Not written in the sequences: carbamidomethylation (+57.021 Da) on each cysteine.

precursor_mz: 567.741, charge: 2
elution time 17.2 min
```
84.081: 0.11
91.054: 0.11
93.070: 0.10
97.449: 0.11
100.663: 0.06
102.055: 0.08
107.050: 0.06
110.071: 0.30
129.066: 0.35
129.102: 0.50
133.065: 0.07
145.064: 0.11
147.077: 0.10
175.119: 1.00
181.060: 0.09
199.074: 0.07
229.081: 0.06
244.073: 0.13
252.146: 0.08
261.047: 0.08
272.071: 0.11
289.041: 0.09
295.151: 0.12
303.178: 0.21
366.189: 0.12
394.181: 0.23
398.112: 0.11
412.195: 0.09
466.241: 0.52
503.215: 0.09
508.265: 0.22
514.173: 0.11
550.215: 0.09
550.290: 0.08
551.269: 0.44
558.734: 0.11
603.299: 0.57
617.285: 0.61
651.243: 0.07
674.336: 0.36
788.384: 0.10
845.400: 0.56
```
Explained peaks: y1 +R (175.119) | y2 +Q (303.178) | y3 +Y (466.241) | y4 +H (603.299) | y5 +A (674.336) | y6 +N (788.384) | y7 +G (845.400) | y8^2 +C (503.215) | b2-18 (272.071) | b5-18 (514.173) | a1 (102.055) | p-18^2 (558.734) | imm(H) (110.071)
Peptide call: ECGNAHYQR - 0.99
PTMs: only the fixed ones
Bond coverage: 8 of 8
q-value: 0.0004
Order not fixed by the main ion series: none

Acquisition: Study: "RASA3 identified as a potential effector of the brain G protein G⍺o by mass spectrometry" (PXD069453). The analysed material came from Mus musculus. The study asks whether activated Gαo directly binds effector proteins in the brain. Gαo complexes were immunopurified from mouse brain lysates pretreated with GDP or GTPγS, with control IgG immunoprecipitations as negative controls, in triplicate, and analysed by LC-MS/MS to find proteins enriched with active Gαo. Cleaved with trypsin. Data were collected on Q Exactive Plus.